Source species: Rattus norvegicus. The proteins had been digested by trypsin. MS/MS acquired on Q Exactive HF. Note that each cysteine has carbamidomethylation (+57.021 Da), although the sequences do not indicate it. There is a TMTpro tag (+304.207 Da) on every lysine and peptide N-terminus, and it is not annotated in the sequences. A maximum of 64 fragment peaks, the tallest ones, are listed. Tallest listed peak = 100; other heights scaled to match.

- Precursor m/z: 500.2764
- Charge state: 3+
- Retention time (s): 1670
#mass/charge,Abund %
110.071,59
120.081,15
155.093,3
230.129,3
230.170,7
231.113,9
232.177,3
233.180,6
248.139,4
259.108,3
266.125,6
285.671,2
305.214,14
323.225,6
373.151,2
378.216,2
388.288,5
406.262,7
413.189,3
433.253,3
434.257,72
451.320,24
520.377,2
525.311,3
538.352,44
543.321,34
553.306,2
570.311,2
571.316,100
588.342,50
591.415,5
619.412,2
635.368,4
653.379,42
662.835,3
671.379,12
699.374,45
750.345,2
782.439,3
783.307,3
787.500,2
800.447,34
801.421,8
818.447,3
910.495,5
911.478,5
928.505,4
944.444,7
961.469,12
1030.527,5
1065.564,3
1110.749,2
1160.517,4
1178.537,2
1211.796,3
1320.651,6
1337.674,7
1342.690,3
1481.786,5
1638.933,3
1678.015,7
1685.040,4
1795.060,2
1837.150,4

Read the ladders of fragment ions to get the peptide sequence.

The neutral mass is 1497.807 Da for the 3+ precursor at m/z 500.2764.

y series, C-terminal end first, starting from the mass of water plus a proton (19.018):
y1 451.320: +432.302 = K(+304.21)
y2 538.352: +87.032 = S
y3 653.379: +115.027 = D
y4 800.447: +147.068 = F
y5 928.505: +128.058 = Q
y6 1065.564: +137.059 = H
Delta (MH+ - last y): 433.25 = E with the terminal +304.21

The b ladder begins at 1.007 (a proton) and is read from the N-terminus:
b1 434.257: +433.250 = E with the terminal +304.21
b2 571.316: +137.059 = H
b3 699.374: +128.058 = Q
b5 961.469: +262.095 = perhaps D + F, or M + M (order unknown)
From the last b ion to the whole peptide (MH+, less water): 519.34 = perhaps K(+304.21) + S (order unknown)

Result: EHQFDSK, 1497.807 Da (calculated).

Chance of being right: 99%
Annotated peaks: b2 (571.32), b1 (434.26), immonium H (110.07), b3 (699.37), y2 (538.35), y3 (653.38), y4 (800.45), a2 (543.32), y1 (451.32), immonium F (120.08), tag ion (305.21), a3 (671.38), b5 (961.47), a1 (406.26), b5-NH3 (944.44), internal-HQ (266.13), y5-NH3 (911.48), y5-H2O (910.50), y5 (928.51), y3-H2O (635.37), y6 (1065.56), y4-H2O (782.44), b2-H2O (553.31)